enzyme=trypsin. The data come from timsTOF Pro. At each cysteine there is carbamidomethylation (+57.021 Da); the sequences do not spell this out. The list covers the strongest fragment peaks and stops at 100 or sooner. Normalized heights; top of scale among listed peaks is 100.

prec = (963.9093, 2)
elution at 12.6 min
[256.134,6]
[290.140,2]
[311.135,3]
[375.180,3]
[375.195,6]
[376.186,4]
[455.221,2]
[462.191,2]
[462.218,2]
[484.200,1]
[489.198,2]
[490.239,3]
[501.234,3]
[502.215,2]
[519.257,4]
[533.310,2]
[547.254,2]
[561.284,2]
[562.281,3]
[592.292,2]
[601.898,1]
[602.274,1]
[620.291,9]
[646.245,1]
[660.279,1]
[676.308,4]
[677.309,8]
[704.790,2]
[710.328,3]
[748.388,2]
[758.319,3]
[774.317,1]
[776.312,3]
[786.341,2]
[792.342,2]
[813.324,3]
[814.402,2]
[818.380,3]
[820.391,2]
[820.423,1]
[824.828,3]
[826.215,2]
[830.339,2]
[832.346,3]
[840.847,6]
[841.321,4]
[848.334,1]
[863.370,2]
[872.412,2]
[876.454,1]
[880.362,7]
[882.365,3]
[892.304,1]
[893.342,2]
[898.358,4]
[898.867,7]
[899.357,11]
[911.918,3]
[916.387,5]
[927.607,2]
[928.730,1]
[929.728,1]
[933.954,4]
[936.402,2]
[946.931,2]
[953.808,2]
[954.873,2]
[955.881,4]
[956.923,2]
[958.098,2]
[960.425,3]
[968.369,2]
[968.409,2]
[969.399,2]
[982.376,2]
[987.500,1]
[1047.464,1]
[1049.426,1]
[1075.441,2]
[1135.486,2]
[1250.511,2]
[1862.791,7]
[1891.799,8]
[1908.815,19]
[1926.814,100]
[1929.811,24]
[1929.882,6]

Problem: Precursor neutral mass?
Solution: M = (m/z − 1.00728) × 2 = 1925.804 Da.

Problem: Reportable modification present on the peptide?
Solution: Yes, record oxidation on M8.

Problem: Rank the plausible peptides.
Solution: RFGEADGM[+15.9949]SPADGTGSQDL
Reliability: very strong, 99%

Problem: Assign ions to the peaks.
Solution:
375.180	y3
462.218	y4
484.200	b9^2+
490.239	b4
501.234	y5-H2O
502.215	y5-NH3
561.284	b5
602.274	y6-H2O
620.291	y6
660.279	y7-NH3
676.308	b6
677.309	y7
704.790	b14^2+
774.317	y8-H2O
792.342	y8
832.346	b17-NH3^2+
840.847	b17^2+
863.370	y9
880.362	b8
898.358	b18^2+
898.867	b18^2+ isotope
960.425	y10
1047.464	y11
1135.486	b11
1250.511	b12
1926.814	prec